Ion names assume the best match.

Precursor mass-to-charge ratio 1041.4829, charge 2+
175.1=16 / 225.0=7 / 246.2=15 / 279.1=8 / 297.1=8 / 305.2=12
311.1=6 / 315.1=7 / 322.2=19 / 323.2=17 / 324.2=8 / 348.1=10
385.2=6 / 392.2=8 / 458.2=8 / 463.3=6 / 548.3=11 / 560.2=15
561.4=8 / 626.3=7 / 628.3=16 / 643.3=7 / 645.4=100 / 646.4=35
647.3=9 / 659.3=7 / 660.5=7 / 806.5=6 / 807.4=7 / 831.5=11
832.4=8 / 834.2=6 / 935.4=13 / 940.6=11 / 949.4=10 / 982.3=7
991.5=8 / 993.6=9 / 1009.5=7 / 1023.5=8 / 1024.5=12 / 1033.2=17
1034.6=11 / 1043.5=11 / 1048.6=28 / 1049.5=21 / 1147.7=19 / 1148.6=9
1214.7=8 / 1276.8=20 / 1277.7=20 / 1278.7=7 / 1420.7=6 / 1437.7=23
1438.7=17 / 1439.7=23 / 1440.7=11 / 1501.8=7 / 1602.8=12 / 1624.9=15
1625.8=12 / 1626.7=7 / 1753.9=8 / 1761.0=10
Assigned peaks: 175.1 [y1+ +R] | 322.2 [y2+ +F] | 548.3 [y4+ +PE] | 645.4 [y5+ +P] | 831.5 [y7+ +SV] | 991.5 [y8+ +C(cam)] | 1048.6 [y9+ +G] | 1147.7 [y10+ +V] | 1276.8 [y11+ +E] | 1439.7 [y12+ +Y] | 1624.9 [y14+ +GQ] | 1753.9 [y15+ +E] | 458.2 [b4+] | 643.3 [b6+ +GQ] | 806.5 [b7+ +Y] | 935.4 [b8+ +E] | 1034.6 [b9+ +V] | 1437.7 [b13+] | 305.2 [y2-NH3+] | 628.3 [y5-NH3+] | 311.1 [b3-H2O+] | 626.3 [b6-NH3+] | 1420.7 [b13-NH3+] | 646.4 [y5+ iso1] | 1049.5 [y9+ iso1] | 1148.6 [y10+ iso1] | 1277.7 [y11+ iso1] | 1438.7 [b13+ iso1] | 1440.7 [y12+ iso1] | 1625.8 [y14+ iso1]
Leading candidate: KAEEGQYEVGC(cam)SVPPEFR
P(correct): 0.99
Runners-up: none
Mods: carbamidomethylation on C11 | Molecular formula: C90H136N24O31S | Error: -0.6 ppm | Bonds covered: 12 of 17 | Organism: Trypanosoma brucei | Observed mass: 2080.951 Da

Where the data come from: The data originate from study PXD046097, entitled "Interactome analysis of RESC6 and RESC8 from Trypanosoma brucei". The sample derives from Trypanosoma brucei. Protease for the digest: trypsin. Instrument: Orbitrap Fusion Lumos, HCD. Fragment m/z values are accurate only to about 0.5.